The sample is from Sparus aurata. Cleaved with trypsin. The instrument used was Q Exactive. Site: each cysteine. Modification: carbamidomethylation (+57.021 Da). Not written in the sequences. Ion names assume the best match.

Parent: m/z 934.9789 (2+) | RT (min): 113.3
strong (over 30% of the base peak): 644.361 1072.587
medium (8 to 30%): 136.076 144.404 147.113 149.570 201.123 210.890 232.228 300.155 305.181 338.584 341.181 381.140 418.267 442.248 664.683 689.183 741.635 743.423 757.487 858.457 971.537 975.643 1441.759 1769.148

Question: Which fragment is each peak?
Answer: y1 at 147.113; y3 at 305.181; y4 at 418.267; y6 at 644.361; y7 at 743.423; y8 at 858.457; y9 at 971.537; y10 at 1072.587; b3 at 300.155; VT internal at 201.123

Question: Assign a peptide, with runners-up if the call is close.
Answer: ADIEGPDVTIDVPEIGTK - 99%

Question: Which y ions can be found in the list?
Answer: y1, y3, y4, y6, y7, y8, y9 and y10.

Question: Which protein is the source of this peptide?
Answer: AHNAK nucleoprotein (AHNAK, A0A671VWS5), residues 2908 to 2925.